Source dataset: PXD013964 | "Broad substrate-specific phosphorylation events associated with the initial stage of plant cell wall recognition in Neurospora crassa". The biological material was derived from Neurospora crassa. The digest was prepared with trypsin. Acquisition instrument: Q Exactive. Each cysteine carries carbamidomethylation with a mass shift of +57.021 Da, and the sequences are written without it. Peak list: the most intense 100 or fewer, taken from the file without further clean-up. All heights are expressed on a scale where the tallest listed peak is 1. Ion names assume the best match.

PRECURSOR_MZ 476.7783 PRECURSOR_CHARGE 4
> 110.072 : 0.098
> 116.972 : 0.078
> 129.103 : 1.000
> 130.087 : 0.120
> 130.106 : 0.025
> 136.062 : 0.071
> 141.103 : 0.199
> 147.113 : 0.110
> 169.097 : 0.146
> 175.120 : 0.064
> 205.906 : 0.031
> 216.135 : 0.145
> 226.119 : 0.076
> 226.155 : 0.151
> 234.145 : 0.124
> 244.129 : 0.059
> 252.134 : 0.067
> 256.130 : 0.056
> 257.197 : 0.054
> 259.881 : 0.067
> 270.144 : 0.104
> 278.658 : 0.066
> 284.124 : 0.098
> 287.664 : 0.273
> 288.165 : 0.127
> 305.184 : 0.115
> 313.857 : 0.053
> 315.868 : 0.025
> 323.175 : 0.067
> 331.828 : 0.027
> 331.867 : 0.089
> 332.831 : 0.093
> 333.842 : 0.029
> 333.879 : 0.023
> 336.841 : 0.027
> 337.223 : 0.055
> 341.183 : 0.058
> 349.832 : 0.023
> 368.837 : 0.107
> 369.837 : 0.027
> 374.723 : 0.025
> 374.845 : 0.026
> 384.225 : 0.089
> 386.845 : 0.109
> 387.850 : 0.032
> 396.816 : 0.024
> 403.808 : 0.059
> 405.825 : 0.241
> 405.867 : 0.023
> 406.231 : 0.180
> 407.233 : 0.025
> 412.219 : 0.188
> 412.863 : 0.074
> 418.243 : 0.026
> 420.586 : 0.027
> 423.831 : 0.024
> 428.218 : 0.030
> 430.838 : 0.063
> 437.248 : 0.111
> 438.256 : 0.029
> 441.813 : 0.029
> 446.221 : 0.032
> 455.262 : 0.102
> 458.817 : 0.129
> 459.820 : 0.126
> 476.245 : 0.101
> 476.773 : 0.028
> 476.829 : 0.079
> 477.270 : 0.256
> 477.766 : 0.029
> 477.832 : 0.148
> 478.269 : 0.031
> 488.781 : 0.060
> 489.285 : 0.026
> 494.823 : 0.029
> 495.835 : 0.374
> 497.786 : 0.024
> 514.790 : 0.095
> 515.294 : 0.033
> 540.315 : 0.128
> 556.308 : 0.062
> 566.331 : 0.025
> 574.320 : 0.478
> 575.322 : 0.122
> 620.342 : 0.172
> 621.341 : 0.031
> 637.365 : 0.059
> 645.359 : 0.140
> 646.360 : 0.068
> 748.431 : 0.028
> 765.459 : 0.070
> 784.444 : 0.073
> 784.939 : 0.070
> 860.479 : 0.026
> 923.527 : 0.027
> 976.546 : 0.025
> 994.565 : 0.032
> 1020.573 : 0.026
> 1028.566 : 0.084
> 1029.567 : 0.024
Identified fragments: 129.103 y1-H2O+; 574.320 y6+; 287.664 y6++; 412.219 internal PADK; 406.231 y4+; 620.342 b6+; 216.135 y2-H2O+; 645.359 y7+; 540.315 internal PADKK; 288.165 y6++ isotope; 234.145 y2+; 575.322 y6+ isotope; 130.087 y1-NH3+; 305.184 y3+; 147.113 y1+; 270.144 internal PAT; 455.262 internal PASKA; 284.124 internal PAD; 514.790 y11++; 384.225 internal KPAS; 1028.566 y11+; 226.119 internal ATA-H2O; 784.444 y16++; 784.939 y16++ isotope; 646.360 y7+ isotope; 252.134 internal PAT-H2O; 278.658 y6-H2O++; 556.308 y6-H2O+; 244.129 internal ATA; 637.365 internal PADKKP; 341.183 internal APAT; 256.130 internal PAS; 337.223 b3+; 515.294 y11++ isotope; 621.341 b6+ isotope; 748.431 b7+; 420.586 b12+++; 860.479 y9+; 130.106 y1-H2O+ isotope; 566.331 b11++; 407.233 y4+ isotope; 374.723 b7++; 1029.567 y11+ isotope
Likeliest peptide: PPK[+14.0157]PADKKPASKAPATASK 85%; alternatively something else 15%
Modifications: methylation on K3; Elemental formula: C85H146N24O25; Precursor mass error: -2.6 ppm; Cleavages seen: 12 of 18; Source protein: Histone H2B (hh2b, P37210); Residues: 2-20; Measured neutral mass: 1903.084 Da; Order taken from the database: P1-K3, P4-D6, P9-A10, P14-A15